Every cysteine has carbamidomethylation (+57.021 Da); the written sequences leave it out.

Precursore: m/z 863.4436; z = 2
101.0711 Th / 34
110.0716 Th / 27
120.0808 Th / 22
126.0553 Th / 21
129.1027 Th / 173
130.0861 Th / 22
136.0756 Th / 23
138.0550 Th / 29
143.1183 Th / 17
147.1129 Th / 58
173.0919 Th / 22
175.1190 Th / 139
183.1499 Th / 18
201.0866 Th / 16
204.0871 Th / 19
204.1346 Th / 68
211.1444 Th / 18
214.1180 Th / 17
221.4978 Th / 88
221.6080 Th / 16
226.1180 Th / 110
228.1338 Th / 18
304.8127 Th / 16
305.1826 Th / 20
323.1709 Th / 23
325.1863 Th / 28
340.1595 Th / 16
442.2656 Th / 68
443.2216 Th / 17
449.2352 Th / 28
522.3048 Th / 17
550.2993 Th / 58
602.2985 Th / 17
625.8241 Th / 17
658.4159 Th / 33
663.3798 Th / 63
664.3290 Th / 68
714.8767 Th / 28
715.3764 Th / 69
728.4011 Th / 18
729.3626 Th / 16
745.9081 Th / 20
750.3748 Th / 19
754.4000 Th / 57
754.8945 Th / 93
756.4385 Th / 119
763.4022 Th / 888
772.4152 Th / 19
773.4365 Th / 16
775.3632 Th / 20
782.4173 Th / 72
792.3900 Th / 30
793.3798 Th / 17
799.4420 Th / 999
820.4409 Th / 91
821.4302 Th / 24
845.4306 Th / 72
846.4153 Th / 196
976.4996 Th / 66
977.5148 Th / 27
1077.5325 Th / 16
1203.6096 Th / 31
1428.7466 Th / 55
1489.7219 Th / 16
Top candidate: AEPPQNLIAQSQSGTGK, probability 0.99
Monoisotopic mass: 1724.8693 Da
Error: +1.9 ppm
Share of listed intensity explained: 42%
Residues whose order the peaks leave open: A1-E2, P4-L7, I8-A9, S11-Q12, S13-G14
Fragment assignments:
mz,ion
101.07,imm Q
129.10,y(1)-H2O
130.09,y(1)-NH3
147.11,y(1)
173.09,a(2)
201.09,b(2)
204.13,y(2)
305.18,y(3)
323.17,internal-PPQ
340.16,internal-PQN
449.24,y(5)
550.30,internal-PPQNL
663.38,internal-PPQNLI
664.33,y(7)
714.88,y(14)²⁺
750.37,b(7)
754.40,y(15)-H2O²⁺
754.89,y(15)-NH3²⁺
763.40,y(15)²⁺
775.36,y(8)-NH3
792.39,y(8)
976.50,y(10)
1428.75,y(14)

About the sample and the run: The sample material stems from Homo sapiens. Sample details: material: liver tissue; method: LC-MS/MS, Q Exactive HF. Method used for fragmentation: HCD.